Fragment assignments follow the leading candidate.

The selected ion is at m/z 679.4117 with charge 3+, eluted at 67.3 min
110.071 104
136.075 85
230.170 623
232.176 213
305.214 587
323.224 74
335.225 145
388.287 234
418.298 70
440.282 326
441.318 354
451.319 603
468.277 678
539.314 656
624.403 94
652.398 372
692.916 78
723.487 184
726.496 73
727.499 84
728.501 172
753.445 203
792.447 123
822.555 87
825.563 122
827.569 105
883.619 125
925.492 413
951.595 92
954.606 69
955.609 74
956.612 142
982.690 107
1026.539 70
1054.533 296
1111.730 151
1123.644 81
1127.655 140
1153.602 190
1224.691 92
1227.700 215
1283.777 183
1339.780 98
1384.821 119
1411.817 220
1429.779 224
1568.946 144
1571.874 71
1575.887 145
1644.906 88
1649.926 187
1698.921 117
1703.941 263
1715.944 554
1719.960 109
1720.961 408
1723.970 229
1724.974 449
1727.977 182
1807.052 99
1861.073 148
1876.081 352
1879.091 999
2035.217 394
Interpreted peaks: 451.319 (y(1) +K(tmtpro)); 883.619 (y(2) +K(tmtpro)); 982.690 (y(3) +V); 1111.730 (y(4) +E); 1283.777 (y(6) +GD); 1384.821 (y(7) +T); 692.916 (y(7)^2+); 1568.946 (y(9) +AL); 468.277 (b(1) +(tmtpro)-Y); 539.314 (b(2) +A); 652.398 (b(3) +L); 753.445 (b(4) +T); 925.492 (b(6) +GD); 1054.533 (b(7) +E); 1153.602 (b(8) +V); 440.282 (a(1)); 624.403 (a(3)); 1026.539 (a(7)); 136.075 (imm(Y)); 305.214 (tag ion)
Peptide call: (tmtpro)-YALTGDEVK(tmtpro)K(tmtpro)
Probability correct: 0.99
Modifications: a TMTpro tag on the N-terminus, a TMTpro tag on K9 and a TMTpro tag on K10; Calculated mass: 2035.2135 Da; Intensity explained: 38%; Bonds covered: 8 of 9; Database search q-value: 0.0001

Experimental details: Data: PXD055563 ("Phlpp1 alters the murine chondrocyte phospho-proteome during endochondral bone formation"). Species of origin: Mus musculus. Sample details: material: chondrocytes; extract: total protein (unenriched); fraction: 12. Enzymatic digestion was performed using trypsin. Data were collected on Orbitrap Fusion Lumos.